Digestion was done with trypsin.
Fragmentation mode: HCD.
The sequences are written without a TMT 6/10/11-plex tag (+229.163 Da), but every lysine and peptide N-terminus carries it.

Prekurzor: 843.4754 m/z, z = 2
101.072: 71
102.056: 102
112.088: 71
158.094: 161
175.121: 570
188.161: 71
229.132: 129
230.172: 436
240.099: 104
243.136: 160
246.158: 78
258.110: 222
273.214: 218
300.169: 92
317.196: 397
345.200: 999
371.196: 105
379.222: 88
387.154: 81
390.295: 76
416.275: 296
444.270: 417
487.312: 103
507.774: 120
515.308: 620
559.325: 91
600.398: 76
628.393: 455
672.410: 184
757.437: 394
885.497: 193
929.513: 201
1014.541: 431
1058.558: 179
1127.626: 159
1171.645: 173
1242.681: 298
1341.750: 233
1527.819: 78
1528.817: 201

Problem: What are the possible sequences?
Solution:
1. DVALEQEILEAAR	99%

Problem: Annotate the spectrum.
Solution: immonium Q 101.072, immonium E 102.056, immonium R-NH3 112.088, y1-NH3 158.094, y1 175.121, y2-NH3 229.132, cleaved tag 230.172, internal EQ-H2O 240.099, internal LE 243.136, y2 246.158, internal EQ 258.110, y3-NH3 300.169, y3 317.196, b1 345.200, internal LEQ 371.196, internal EQE 387.154, a2 416.275, b2 444.270, a3 487.312, b3 515.308, y5 559.325, a4 600.398, b4 628.393, y6 672.410, b5 757.437, b6 885.497, y8 929.513, b7 1014.541, y9 1058.558, b8 1127.626, y10 1171.645, y11 1242.681, y12 1341.750

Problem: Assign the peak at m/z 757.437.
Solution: The peak at m/z 757.437 comes from b5, that is, the first 5 residues (DVALE), charge 1+.